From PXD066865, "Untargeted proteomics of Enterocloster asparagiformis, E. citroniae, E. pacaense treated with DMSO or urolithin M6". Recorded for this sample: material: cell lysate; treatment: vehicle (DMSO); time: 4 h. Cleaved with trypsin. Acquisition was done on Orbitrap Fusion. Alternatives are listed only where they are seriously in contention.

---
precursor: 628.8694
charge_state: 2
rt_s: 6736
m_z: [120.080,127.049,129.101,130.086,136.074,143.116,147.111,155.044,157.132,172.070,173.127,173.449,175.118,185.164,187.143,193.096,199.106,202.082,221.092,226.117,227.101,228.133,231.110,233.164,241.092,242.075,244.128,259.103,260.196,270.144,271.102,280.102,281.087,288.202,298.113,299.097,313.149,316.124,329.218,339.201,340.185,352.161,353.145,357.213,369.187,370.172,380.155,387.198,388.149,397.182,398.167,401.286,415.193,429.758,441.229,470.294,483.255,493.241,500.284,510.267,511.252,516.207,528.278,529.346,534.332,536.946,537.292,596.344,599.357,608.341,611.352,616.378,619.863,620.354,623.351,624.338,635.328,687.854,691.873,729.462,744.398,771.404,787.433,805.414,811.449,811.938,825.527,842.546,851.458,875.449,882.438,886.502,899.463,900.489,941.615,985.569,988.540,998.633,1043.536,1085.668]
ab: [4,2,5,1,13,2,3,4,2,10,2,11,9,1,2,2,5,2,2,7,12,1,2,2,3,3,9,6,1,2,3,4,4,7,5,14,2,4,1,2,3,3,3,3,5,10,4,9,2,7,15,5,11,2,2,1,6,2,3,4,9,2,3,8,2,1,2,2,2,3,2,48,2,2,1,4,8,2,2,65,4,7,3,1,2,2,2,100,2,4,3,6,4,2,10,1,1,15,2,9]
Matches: {"GNSGVILSQLLR": 0.99}
Chemical formula: C54H97N17O17
Theoretical neutral mass: 1255.7248 Da
Bond coverage: 10 of 11
Observed mass: 1255.724 Da
Stretches of unproven order: G1-N2
Peak annotations: 842.546 (y7+) | 729.462 (y6+) | 616.378 (y5+) | 398.167 (b5-NH3+) | 998.633 (y9+) | 299.097 (b4-NH3+) | 415.193 (b5+) | 941.615 (y8+) | 172.070 (b2+) | 511.252 (b6-NH3+) | 244.128 (int. SGV) | 1085.668 (y10+) | 175.118 (y1+) | 387.198 (a5+) | 529.346 (y4+) | 397.182 (b5-H2O+) | 288.202 (y2+) | 226.117 (int. SGV-H2O) | 259.103 (b3+) | 298.113 (b4-H2O+) | 401.286 (y3+) | 624.338 (b7-NH3+) | 316.124 (b4+) | 155.044 (b2-NH3+) | 510.267 (b6-H2O+) | 528.278 (b6+) | 500.284 (a6+) | 241.092 (b3-H2O+) | 242.075 (b3-NH3+) | 357.213 (int. SGVI) | 620.354 (precursor-NH3++) | 202.082 (int. NS) | 619.863 (precursor-H2O++) | 599.357 (y5-NH3+) | 534.332 (y10-H2O++) | 231.110 (a3+) | 825.527 (y7-NH3+) | 623.351 (b7-H2O+)